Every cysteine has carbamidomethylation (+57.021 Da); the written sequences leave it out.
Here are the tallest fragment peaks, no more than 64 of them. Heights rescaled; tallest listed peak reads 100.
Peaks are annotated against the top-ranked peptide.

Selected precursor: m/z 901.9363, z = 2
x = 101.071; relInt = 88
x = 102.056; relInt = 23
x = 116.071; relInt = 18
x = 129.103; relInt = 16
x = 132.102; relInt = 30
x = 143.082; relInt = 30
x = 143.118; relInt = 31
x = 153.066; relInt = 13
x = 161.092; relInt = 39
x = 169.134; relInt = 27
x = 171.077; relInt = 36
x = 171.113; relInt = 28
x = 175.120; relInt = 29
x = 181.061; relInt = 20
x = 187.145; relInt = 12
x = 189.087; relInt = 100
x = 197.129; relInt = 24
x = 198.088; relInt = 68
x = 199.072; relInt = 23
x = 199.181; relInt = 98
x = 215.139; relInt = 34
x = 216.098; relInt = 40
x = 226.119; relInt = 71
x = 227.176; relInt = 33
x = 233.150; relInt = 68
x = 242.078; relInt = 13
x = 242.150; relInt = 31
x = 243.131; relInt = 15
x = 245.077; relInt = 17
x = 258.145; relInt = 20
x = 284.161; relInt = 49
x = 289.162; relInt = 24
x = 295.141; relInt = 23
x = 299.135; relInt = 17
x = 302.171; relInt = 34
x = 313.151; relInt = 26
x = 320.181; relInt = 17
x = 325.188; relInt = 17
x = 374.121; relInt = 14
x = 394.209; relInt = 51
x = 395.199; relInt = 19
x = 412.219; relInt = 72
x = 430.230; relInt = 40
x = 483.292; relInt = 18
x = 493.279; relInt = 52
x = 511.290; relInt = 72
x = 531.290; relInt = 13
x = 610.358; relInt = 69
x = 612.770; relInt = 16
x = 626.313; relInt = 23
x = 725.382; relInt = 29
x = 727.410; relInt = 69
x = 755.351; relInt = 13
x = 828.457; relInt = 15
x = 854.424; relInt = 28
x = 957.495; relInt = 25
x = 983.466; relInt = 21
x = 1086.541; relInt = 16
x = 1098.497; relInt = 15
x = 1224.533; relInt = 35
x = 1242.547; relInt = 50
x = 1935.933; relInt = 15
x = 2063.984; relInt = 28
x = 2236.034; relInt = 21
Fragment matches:
- 101.071: Q immonium
- 102.056: E immonium
- 132.102: y1
- 169.134: a2
- 197.129: b2
- 215.139: y2-H2O
- 233.150: y2
- 258.145: int. SGL
- 295.141: int. PQS-H2O
- 302.171: y3-H2O
- 313.151: int. PQS
- 320.181: y3
- 325.188: b3
- 374.121: int. DEE
- 394.209: b4-H2O
- 395.199: b4-NH3
- 412.219: b4
- 430.230: y4-H2O
- 483.292: a5
- 493.279: b5-H2O
- 511.290: b5
- 610.358: b6
- 626.313: int. PQSVVD
- 725.382: b7
- 854.424: b8
- 983.466: b9
- 1098.497: b10
- 1224.533: b12-H2O
- 1242.547: b12
Possible identities:
* VPQSVVDEEDSGLQSTL - secure, 99%
PTMs: none
Monoisotopic mass: 1801.8582 Da
Precursor error: -0.1 ppm
Bonds covered: 13 of 16
Source protein: ATP-dependent RNA helicase DDX54 (DDX54, Q8TDD1)
Residues: 483-499
Taxon: Homo sapiens
Neutral mass: 1801.858 Da
Specificity: one end was not made by the enzyme
Order not fixed by the main ion series: V1-P2, S11-G12, L13-Q14

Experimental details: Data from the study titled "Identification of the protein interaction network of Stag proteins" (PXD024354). The sample derives from Homo sapiens. The protease here was trypsin. Source instrument: Q Exactive. Peaks come from MaxQuant's processed lists, in which most multiply charged fragments are given as 1+.